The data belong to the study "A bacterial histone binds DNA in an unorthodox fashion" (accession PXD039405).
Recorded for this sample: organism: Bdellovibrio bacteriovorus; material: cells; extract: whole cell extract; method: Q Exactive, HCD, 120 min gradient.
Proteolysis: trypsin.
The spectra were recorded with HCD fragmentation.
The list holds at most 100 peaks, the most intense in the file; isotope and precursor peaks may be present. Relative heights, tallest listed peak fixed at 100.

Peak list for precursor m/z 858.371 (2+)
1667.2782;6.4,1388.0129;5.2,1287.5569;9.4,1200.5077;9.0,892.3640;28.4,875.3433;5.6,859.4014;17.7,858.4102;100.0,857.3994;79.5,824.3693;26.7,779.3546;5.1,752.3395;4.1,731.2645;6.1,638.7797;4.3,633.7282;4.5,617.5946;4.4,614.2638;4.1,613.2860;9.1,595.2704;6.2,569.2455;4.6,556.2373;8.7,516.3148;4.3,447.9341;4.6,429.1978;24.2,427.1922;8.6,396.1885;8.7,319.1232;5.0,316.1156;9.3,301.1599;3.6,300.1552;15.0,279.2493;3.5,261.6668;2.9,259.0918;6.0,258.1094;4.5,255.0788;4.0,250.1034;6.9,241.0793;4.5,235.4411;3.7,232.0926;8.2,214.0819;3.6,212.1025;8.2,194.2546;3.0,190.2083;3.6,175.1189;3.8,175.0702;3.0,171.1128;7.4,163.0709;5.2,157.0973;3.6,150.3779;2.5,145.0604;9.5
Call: LGEEPSPNPSNQESSGS
Probability correct: 0.90
PTMs: none; Formula: C68H106N20O32; Calculated mass: 1714.7282 Da; Explained intensity: 36%; Backbone bonds with an ion: 7 of 16; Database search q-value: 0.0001; Protein: SpoVR family protein (B9G79_17170, A0A1Z3NCL0); Neutral mass: 1714.727 Da; Order taken from the database: L1-G2, P5-S6, P7-N8, P9-S14, G16-S17
Peak annotations: 145.0604 is y2-H2O | 163.0709 is y2 | 171.1128 is b2 | 175.0702 is int SS | 212.1025 is int PN | 232.0926 is y3-H2O | 250.1034 is y3 | 258.1094 is int QE | 259.0918 is int EE | 300.1552 is b3 | 301.1599 is b3 13C | 316.1156 is int GEE | 319.1232 is y4-H2O | 396.1885 is int PSPN | 427.1922 is int PSNQ | 429.1978 is b4 | 556.2373 is int PSNQE | 595.2704 is b6-H2O | 613.2860 is b6 | 875.3433 is y9-NH3 | 892.3640 is y9